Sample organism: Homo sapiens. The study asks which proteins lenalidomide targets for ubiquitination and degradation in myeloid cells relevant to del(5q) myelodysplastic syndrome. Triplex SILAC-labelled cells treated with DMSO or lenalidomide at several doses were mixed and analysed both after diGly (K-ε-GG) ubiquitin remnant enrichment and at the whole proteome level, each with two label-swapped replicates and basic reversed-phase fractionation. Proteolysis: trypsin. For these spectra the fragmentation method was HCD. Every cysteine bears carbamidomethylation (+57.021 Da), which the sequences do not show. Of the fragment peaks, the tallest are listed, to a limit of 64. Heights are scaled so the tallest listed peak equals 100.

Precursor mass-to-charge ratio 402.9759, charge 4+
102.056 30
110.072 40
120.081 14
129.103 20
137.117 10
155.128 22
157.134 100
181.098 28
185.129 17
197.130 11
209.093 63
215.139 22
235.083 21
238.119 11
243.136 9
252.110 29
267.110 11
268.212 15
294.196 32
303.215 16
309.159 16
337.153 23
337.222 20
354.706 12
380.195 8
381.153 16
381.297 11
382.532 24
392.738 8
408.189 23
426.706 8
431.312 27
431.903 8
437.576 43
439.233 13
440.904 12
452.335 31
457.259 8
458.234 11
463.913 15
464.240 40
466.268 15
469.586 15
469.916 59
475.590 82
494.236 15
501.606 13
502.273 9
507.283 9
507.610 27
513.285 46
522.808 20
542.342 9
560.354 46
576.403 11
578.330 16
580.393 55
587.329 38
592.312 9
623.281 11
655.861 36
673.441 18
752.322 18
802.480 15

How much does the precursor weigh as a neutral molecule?
1607.874 Da, calculated as (m/z − 1.00728) × 4.

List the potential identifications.
- ALNHEIEELEKRK (confidence 99%)

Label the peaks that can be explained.
E immonium 102.06
H immonium 110.07
y1-H2O+ 129.10
a2+ 157.13
b2+ 185.13
int(EI-CO) 215.14
int(EI) 243.14
int(NH) 252.11
int(HE) 267.11
y2+ 303.22
y5++ 337.22
int(HEI) 380.20
int(NHE) 381.15
y6-H2O++ 392.74
y3+ 431.31
y10+++ 437.58
y7-H2O++ 457.26
y7++ 466.27
y11+++ 475.59
int(LNHE) 494.24
y12+++ 513.29
y8++ 522.81
y4-H2O+ 542.34
y4+ 560.35
y9-H2O++ 578.33
y9++ 587.33
y10++ 655.86
y5+ 673.44
y6+ 802.48

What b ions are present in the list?
b2.

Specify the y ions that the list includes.
y2, y3, y4, y5, y6, y7, y8, y9, y10, y11 and y12.